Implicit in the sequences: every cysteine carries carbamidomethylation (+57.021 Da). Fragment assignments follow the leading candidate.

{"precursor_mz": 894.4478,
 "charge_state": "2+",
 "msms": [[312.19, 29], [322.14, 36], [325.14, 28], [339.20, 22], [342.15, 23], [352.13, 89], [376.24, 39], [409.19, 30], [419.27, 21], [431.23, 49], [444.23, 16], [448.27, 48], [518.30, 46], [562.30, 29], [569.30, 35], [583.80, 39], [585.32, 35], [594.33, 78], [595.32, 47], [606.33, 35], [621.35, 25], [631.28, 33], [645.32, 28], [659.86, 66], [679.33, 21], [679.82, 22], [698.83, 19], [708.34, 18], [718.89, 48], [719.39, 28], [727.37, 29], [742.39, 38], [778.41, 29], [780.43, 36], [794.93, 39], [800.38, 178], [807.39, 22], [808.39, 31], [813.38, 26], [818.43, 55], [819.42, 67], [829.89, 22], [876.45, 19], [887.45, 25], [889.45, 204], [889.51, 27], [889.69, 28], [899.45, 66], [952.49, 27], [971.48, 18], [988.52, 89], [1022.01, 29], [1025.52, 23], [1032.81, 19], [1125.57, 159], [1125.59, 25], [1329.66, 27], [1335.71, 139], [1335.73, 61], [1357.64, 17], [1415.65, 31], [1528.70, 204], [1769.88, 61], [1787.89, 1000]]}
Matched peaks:
y5	594.33
y7	818.43
y8	889.45
y9	988.52
y10	1125.59
y12	1335.71
y13^2+	718.89
b3	352.13
b7	800.38
b8	899.45
b12	1357.64
b12^2+	679.33
b14	1528.70
y9-NH3	971.48
y12-NH3^2+	659.86
b6-H2O	645.32
b9-H2O	952.49
b13-H2O^2+	698.83
p	1787.89
internal-TPL	312.19
Shortlist:
#1 MGYTPLHVASHYGNIK (99%)
Modifications: none; Molecular formula: C81H122N22O22S; Theoretical neutral mass: 1786.8825 Da; Precursor error: -0.8 ppm; Explained intensity: 61%; Backbone bonds with an ion: 9 of 15; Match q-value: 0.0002; From protein: Ankyrin-1 (ANK1, P16157); Protein's organism: Homo sapiens

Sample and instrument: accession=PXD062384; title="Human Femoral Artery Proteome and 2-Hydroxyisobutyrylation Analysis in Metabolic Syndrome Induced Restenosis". The sample was taken from Homo sapiens. Peptides were generated by digestion with trypsin. The instrument in this experiment was timsTOF Pro. Peaks come from MaxQuant's processed lists, in which most multiply charged fragments are given as 1+.